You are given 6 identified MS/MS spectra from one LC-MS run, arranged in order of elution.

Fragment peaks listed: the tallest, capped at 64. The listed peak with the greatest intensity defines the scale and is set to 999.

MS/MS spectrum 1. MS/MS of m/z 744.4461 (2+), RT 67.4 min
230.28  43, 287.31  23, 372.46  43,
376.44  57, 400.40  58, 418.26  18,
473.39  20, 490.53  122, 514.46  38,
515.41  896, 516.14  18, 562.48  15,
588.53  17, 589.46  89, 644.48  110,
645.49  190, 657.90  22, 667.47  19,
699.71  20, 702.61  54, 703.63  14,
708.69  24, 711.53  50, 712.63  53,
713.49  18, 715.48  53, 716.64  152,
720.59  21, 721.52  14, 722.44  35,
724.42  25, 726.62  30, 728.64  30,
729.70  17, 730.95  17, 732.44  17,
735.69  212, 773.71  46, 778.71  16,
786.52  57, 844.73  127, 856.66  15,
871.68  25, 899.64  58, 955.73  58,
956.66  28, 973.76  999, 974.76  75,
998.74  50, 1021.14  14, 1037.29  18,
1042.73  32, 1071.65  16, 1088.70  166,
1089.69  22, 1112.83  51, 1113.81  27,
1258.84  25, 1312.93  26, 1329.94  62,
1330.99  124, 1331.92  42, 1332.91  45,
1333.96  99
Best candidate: (+229.16)-GLN(+0.98)EAAIVNK(+229.16)
ID confidence: 0.95
Other candidates: none close
Bond coverage: 9 of 9
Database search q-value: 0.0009
Stretches of unproven order: none
Identified fragments:
230.28  43 "none", 287.31  23 "b1", 372.46  43 "a2",
376.44  57 "y1", 400.40  58 "b2", 418.26  18 "none",
473.39  20 "y2-NH3", 490.53  122 "y2", 514.46  38 "none",
515.41  896 "b3", 516.14  18 "none", 562.48  15 "none",
588.53  17 "none", 589.46  89 "y3", 644.48  110 "b4",
645.49  190 "none", 657.90  22 "none", 667.47  19 "none",
699.71  20 "none", 702.61  54 "y4", 703.63  14 "y4 13C",
708.69  24 "none", 711.53  50 "none", 712.63  53 "none",
713.49  18 "none", 715.48  53 "b5", 716.64  152 "none",
720.59  21 "none", 721.52  14 "none", 722.44  35 "none",
724.42  25 "none", 726.62  30 "none", 728.64  30 "none",
729.70  17 "none", 730.95  17 "none", 732.44  17 "none",
735.69  212 "precursor-H2O 2+", 773.71  46 "y5", 778.71  16 "none",
786.52  57 "b6", 844.73  127 "y6", 856.66  15 "none",
871.68  25 "a7", 899.64  58 "b7", 955.73  58 "y7-H2O",
956.66  28 "none", 973.76  999 "y7", 974.76  75 "y7 13C",
998.74  50 "b8", 1021.14  14 "none", 1037.29  18 "none",
1042.73  32 "none", 1071.65  16 "none", 1088.70  166 "y8",
1089.69  22 "y8 13C", 1112.83  51 "b9", 1113.81  27 "b9 13C",
1258.84  25 "none", 1312.93  26 "none", 1329.94  62 "none",
1330.99  124 "none", 1331.92  42 "none", 1332.91  45 "none",
1333.96  99 "none"

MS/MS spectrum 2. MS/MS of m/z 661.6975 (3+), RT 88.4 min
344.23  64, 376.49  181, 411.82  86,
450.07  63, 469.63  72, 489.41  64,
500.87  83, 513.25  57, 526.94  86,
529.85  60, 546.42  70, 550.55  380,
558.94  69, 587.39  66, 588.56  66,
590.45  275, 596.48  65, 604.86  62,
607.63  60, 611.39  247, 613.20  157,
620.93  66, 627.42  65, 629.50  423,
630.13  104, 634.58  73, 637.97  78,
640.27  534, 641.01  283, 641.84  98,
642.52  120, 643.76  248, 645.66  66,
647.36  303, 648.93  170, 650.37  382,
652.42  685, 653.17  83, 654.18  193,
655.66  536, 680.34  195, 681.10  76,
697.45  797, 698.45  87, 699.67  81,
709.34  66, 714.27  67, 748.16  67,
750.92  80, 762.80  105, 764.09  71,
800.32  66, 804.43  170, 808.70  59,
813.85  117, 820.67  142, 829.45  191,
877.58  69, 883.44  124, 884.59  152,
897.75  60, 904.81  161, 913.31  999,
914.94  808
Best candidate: (+229.16)-NLANLEVSEGDTIK(+229.16) with a sodium ion in place of a proton (+21.982 Da) (unlocalised)
ID confidence: 0.90
Other candidates: none close
Identified fragments:
344.23  64 "b1", 376.49  181 "y1", 411.82  86 "none",
450.07  63 "none", 469.63  72 "none", 489.41  64 "y2",
500.87  83 "y7 2+", 513.25  57 "none", 526.94  86 "b8-H2O 2+",
529.85  60 "none", 546.42  70 "none", 550.55  380 "y8 2+",
558.94  69 "none", 587.39  66 "none", 588.56  66 "none",
590.45  275 "y3", 596.48  65 "none", 604.86  62 "none",
607.63  60 "none", 611.39  247 "b9 2+", 613.20  157 "none",
620.93  66 "none", 627.42  65 "none", 629.50  423 "none",
630.13  104 "none", 634.58  73 "none", 637.97  78 "none",
640.27  534 "b10 2+", 641.01  283 "none", 641.84  98 "none",
642.52  120 "b4", 643.76  248 "none", 645.66  66 "none",
647.36  303 "none", 648.93  170 "none", 650.37  382 "none",
652.42  685 "none", 653.17  83 "none", 654.18  193 "none",
655.66  536 "precursor-H2O 3+", 680.34  195 "none", 681.10  76 "none",
697.45  797 "b11 2+", 698.45  87 "none", 699.67  81 "none",
709.34  66 "none", 714.27  67 "none", 748.16  67 "b12 2+",
750.92  80 "none", 762.80  105 "none", 764.09  71 "y12 2+",
800.32  66 "none", 804.43  170 "b13 2+", 808.70  59 "none",
813.85  117 "none", 820.67  142 "y13 2+", 829.45  191 "none",
877.58  69 "none", 883.44  124 "none", 884.59  152 "b6",
897.75  60 "none", 904.81  161 "none", 913.31  999 "y6",
914.94  808 "none"

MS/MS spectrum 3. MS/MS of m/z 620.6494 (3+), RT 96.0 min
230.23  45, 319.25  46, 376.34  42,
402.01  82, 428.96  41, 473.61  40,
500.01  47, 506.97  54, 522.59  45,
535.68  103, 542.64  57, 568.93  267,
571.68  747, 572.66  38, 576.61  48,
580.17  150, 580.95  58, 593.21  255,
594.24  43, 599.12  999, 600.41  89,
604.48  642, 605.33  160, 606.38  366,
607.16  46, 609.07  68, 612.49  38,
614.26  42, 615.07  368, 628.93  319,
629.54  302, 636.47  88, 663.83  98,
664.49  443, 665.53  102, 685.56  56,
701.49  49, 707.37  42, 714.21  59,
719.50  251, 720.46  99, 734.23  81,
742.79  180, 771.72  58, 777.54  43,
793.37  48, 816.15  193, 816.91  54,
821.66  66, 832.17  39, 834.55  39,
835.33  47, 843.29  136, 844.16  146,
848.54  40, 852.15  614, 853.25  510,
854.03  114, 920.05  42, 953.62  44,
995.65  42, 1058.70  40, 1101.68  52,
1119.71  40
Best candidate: (+229.16)-FASEIAGVDDLGTTGR, carrying a sodium ion in place of a proton (+21.982 Da) at an undetermined site
ID confidence: 0.90
Other candidates: none close
Identified fragments:
230.23  45 "none", 319.25  46 "none", 376.34  42 "none",
402.01  82 "none", 428.96  41 "y8 2+", 473.61  40 "none",
500.01  47 "none", 506.97  54 "y10 2+", 522.59  45 "none",
535.68  103 "none", 542.64  57 "y11 2+", 568.93  267 "none",
571.68  747 "b9 2+", 572.66  38 "none", 576.61  48 "none",
580.17  150 "none", 580.95  58 "none", 593.21  255 "none",
594.24  43 "none", 599.12  999 "y12 2+", 600.41  89 "none",
604.48  642 "y6", 605.33  160 "y6 13C", 606.38  366 "none",
607.16  46 "none", 609.07  68 "none", 612.49  38 "none",
614.26  42 "none", 615.07  368 "precursor-H2O 3+", 628.93  319 "b10 2+",
629.54  302 "none", 636.47  88 "a4", 663.83  98 "none",
664.49  443 "b4", 665.53  102 "b4 13C", 685.56  56 "b11 2+",
701.49  49 "y7-H2O", 707.37  42 "none", 714.21  59 "b12 2+",
719.50  251 "y7", 720.46  99 "y7 13C", 734.23  81 "none",
742.79  180 "y15 2+", 771.72  58 "none", 777.54  43 "b5",
793.37  48 "none", 816.15  193 "none", 816.91  54 "none",
821.66  66 "none", 832.17  39 "none", 834.55  39 "none",
835.33  47 "none", 843.29  136 "b15 2+", 844.16  146 "none",
848.54  40 "b6", 852.15  614 "none", 853.25  510 "none",
854.03  114 "none", 920.05  42 "none", 953.62  44 "none",
995.65  42 "none", 1058.70  40 "none", 1101.68  52 "none",
1119.71  40 "none"

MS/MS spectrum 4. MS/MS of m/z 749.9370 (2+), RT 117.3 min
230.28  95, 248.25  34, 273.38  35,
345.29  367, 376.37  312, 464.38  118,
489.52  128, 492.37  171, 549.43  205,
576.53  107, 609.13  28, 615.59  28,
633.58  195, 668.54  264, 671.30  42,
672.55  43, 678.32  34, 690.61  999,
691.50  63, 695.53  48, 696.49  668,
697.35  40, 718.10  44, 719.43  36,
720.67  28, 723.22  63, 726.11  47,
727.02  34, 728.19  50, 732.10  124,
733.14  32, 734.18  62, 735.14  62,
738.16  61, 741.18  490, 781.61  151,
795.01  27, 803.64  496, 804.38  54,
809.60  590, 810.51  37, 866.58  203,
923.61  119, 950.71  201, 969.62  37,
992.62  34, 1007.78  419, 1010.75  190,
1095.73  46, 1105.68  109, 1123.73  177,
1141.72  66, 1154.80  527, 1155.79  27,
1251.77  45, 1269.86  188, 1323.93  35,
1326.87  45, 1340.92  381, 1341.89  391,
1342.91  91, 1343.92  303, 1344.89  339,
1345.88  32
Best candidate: (+229.16)-N(+0.98)FGFIGGSLK(+229.16)
ID confidence: 0.99
Other candidates: none close
Bond coverage: 9 of 9
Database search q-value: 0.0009
Stretches of unproven order: none
Identified fragments:
230.28  95 "none", 248.25  34 "none", 273.38  35 "none",
345.29  367 "b1", 376.37  312 "y1", 464.38  118 "a2",
489.52  128 "y2", 492.37  171 "b2", 549.43  205 "b3",
576.53  107 "y3", 609.13  28 "none", 615.59  28 "y4-H2O",
633.58  195 "y4", 668.54  264 "a4", 671.30  42 "none",
672.55  43 "y5-H2O", 678.32  34 "b4-H2O", 690.61  999 "y5",
691.50  63 "y5 13C", 695.53  48 "none", 696.49  668 "b4",
697.35  40 "b4 13C", 718.10  44 "none", 719.43  36 "none",
720.67  28 "none", 723.22  63 "none", 726.11  47 "none",
727.02  34 "none", 728.19  50 "none", 732.10  124 "none",
733.14  32 "none", 734.18  62 "none", 735.14  62 "none",
738.16  61 "none", 741.18  490 "precursor-H2O 2+", 781.61  151 "a5",
795.01  27 "none", 803.64  496 "y6", 804.38  54 "none",
809.60  590 "b5", 810.51  37 "b5 13C", 866.58  203 "b6",
923.61  119 "b7", 950.71  201 "y7", 969.62  37 "none",
992.62  34 "b8-H2O", 1007.78  419 "y8", 1010.75  190 "b8",
1095.73  46 "a9", 1105.68  109 "b9-H2O", 1123.73  177 "b9",
1141.72  66 "none", 1154.80  527 "y9", 1155.79  27 "y9 13C",
1251.77  45 "none", 1269.86  188 "none", 1323.93  35 "none",
1326.87  45 "none", 1340.92  381 "none", 1341.89  391 "none",
1342.91  91 "none", 1343.92  303 "none", 1344.89  339 "none",
1345.88  32 "none"

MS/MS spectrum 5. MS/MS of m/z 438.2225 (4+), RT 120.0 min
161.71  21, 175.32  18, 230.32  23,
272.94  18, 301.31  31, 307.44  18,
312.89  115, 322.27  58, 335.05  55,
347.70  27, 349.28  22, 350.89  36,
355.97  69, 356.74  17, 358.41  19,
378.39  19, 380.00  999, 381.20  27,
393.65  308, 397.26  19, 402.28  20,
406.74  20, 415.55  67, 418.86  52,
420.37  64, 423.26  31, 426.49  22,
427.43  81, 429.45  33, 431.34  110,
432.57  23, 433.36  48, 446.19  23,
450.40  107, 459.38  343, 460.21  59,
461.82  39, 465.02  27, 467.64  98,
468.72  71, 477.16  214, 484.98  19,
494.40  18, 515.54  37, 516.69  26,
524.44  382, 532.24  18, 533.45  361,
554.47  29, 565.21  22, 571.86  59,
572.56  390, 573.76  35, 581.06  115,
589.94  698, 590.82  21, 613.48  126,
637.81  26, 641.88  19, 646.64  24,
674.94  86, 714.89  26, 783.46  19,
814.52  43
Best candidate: (+229.16)-ATGLIEGLDYQFR with a calcium ion in place of two protons (+37.947 Da); the site is not settled
ID confidence: 0.90
Other candidates: none close
Identified fragments:
161.71  21 "y2 2+", 175.32  18 "none", 230.32  23 "none",
272.94  18 "none", 301.31  31 "b1", 307.44  18 "none",
312.89  115 "none", 322.27  58 "y2", 335.05  55 "none",
347.70  27 "none", 349.28  22 "none", 350.89  36 "none",
355.97  69 "none", 356.74  17 "none", 358.41  19 "none",
378.39  19 "none", 380.00  999 "none", 381.20  27 "none",
393.65  308 "none", 397.26  19 "none", 402.28  20 "none",
406.74  20 "none", 415.55  67 "none", 418.86  52 "none",
420.37  64 "none", 423.26  31 "none", 426.49  22 "none",
427.43  81 "b7-H2O 2+", 429.45  33 "none", 431.34  110 "a3 or y6-H2O 2+",
432.57  23 "none", 433.36  48 "y3-NH3", 446.19  23 "none",
450.40  107 "y3", 459.38  343 "b3", 460.21  59 "b3 13C",
461.82  39 "none", 465.02  27 "none", 467.64  98 "none",
468.72  71 "none", 477.16  214 "none", 484.98  19 "none",
494.40  18 "none", 515.54  37 "none", 516.69  26 "none",
524.44  382 "y8-H2O 2+", 532.24  18 "none", 533.45  361 "y8 2+",
554.47  29 "b4-H2O", 565.21  22 "none", 571.86  59 "none",
572.56  390 "b4", 573.76  35 "b4 13C", 581.06  115 "y9-H2O 2+",
589.94  698 "y9 2+", 590.82  21 "none", 613.48  126 "y4",
637.81  26 "none", 641.88  19 "none", 646.64  24 "none",
674.94  86 "y11 2+", 714.89  26 "none", 783.46  19 "none",
814.52  43 "b6"

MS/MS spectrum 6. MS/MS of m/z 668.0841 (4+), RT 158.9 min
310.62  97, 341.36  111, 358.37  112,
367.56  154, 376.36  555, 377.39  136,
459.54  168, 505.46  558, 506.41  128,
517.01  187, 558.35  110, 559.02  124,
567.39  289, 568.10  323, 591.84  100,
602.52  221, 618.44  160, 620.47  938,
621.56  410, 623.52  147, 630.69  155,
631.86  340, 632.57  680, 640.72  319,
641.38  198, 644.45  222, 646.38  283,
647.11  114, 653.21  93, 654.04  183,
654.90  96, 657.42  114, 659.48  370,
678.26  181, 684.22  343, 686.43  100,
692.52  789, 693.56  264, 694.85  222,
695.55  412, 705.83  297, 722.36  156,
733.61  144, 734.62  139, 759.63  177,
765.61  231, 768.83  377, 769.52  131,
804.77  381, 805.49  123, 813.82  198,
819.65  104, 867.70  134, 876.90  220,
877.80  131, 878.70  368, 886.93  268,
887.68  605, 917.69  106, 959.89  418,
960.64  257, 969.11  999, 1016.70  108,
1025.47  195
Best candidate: (+229.16)-ISFDPQDTFESEFYLDEK(+229.16) at M+1
ID confidence: 0.98
Other candidates: none close
Bond coverage: 10 of 17
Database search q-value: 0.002
Stretches of unproven order: I1-D4, P5-Q6, D7-T8, E10-E12
Identified fragments:
310.62  97 "none", 341.36  111 "none", 358.37  112 "none",
367.56  154 "y4 2+", 376.36  555 "y1", 377.39  136 "y1 13C",
459.54  168 "none", 505.46  558 "y2", 506.41  128 "y2 13C",
517.01  187 "none", 558.35  110 "none", 559.02  124 "none",
567.39  289 "none", 568.10  323 "none", 591.84  100 "none",
602.52  221 "none", 618.44  160 "none", 620.47  938 "y3",
621.56  410 "y3 13C", 623.52  147 "none", 630.69  155 "none",
631.86  340 "none", 632.57  680 "none", 640.72  319 "b9 2+",
641.38  198 "none", 644.45  222 "none", 646.38  283 "none",
647.11  114 "none", 653.21  93 "none", 654.04  183 "none",
654.90  96 "none", 657.42  114 "none", 659.48  370 "none",
678.26  181 "none", 684.22  343 "none", 686.43  100 "none",
692.52  789 "b4", 693.56  264 "b4 13C", 694.85  222 "y9 2+",
695.55  412 "none", 705.83  297 "none", 722.36  156 "none",
733.61  144 "y4", 734.62  139 "none", 759.63  177 "none",
765.61  231 "none", 768.83  377 "y10 2+", 769.52  131 "none",
804.77  381 "b12-H2O 2+", 805.49  123 "none", 813.82  198 "b12 2+",
819.65  104 "none", 867.70  134 "none", 876.90  220 "y12 2+",
877.80  131 "none", 878.70  368 "none", 886.93  268 "b13 2+",
887.68  605 "none", 917.69  106 "b6", 959.89  418 "none",
960.64  257 "none", 969.11  999 "none", 1016.70  108 "none",
1025.47  195 "none"

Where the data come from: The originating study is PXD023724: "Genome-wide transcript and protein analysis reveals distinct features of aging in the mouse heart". The origin of the sample is Mus musculus. Proteins were proteolysed with trypsin. These are CID spectra acquired on Orbitrap Fusion. Fragment masses are of low resolution, good to about 0.5 m/z.